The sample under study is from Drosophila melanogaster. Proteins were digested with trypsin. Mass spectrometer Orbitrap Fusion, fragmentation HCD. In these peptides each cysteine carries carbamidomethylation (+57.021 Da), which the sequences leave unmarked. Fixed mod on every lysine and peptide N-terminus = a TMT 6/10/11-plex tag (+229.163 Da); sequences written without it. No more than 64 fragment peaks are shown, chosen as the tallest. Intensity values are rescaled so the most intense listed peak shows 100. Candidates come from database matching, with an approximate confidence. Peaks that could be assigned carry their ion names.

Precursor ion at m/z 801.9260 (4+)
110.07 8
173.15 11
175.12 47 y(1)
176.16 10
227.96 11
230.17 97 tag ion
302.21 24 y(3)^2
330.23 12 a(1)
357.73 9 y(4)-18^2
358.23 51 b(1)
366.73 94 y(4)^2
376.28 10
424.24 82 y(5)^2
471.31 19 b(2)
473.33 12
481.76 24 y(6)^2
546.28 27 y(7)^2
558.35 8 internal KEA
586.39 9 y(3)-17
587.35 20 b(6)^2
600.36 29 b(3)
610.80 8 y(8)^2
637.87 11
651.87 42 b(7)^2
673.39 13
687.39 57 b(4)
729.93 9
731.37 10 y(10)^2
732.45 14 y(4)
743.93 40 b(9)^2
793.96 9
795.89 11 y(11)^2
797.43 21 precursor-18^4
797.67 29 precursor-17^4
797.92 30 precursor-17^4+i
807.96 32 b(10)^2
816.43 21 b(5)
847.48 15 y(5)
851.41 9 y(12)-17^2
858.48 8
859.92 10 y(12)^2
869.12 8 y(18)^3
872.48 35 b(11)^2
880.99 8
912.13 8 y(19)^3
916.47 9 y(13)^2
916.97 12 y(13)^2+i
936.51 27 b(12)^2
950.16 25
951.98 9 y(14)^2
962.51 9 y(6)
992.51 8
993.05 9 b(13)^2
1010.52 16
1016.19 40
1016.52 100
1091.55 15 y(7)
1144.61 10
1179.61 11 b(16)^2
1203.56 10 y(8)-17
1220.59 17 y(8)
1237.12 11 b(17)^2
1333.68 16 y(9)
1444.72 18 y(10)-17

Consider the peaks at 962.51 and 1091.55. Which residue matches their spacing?
The gap is 129.04, which matches glutamate (E), residue mass 129.04.

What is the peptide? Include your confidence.
QIESEKEALQEQLEEDDEAKR
Assignment confidence: confident
Alternative assignments: none

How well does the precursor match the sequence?
The m/z should be 801.9264 in theory, so the error is -0.5 ppm.

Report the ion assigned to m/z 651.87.
That peak, m/z 651.87, is b(7)^2: the first 7 residues (QIESEKE), charge 2+.

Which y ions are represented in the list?
y1, y3, y4, y5, y6, y7, y8, y9, y10, y11, y12, y13, y14, y18 and y19.